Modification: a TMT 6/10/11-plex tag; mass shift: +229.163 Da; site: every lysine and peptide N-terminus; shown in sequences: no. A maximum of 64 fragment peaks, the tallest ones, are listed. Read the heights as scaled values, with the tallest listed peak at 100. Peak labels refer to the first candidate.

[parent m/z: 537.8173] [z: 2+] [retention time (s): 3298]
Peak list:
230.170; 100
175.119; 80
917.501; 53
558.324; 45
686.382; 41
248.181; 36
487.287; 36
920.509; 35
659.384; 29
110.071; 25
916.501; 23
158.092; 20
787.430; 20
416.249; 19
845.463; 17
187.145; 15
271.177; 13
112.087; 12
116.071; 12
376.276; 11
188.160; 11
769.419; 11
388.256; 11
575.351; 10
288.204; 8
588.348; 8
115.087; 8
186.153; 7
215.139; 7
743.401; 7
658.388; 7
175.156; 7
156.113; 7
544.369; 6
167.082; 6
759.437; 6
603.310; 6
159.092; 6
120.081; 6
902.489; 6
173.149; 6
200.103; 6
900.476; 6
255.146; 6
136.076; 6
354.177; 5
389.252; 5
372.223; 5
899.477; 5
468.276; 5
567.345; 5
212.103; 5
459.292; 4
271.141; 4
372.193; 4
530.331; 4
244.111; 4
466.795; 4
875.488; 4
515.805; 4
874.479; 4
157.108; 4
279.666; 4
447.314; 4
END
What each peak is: 175.119 (y1); 288.204 (y2); 389.252 (y3); 588.348 (y5); 659.384 (y6); 416.249 (b1); 487.287 (b2); 558.324 (b3); 686.382 (b4); 787.430 (b5); 157.108 (y1-H2O); 158.092 (y1-NH3); 271.177 (y2-NH3); 372.223 (y3-NH3); 769.419 (b5-H2O); 388.256 (a1); 459.292 (a2); 530.331 (a3); 658.388 (a4); 759.437 (a5); 187.145 (int TI-CO); 200.103 (int AQ); 215.139 (int TI); 271.141 (int AAQ); 112.087 (imm. R-NH3); 159.092 (imm. W); 230.170 (whole tag)
Possible peptides: {"WAAQTIR": 0.99}
Calculated mass: 1073.6185 Da | Precursor mass error: +1.5 ppm | Intensity explained: 58% | Bonds covered: 6 of 6 | Source protein: Unconventional myosin-Ic (MYO1C, O00159)

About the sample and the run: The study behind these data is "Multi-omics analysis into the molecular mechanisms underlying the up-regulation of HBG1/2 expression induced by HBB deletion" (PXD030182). The specimen is from Homo sapiens. Sample conditions: strain: HUDEP2; material: cells; mixed conditions: wild type and HBB knockout. Proteolysis was carried out with trypsin. MS instrument: LTQ Orbitrap | fragmentation: HCD.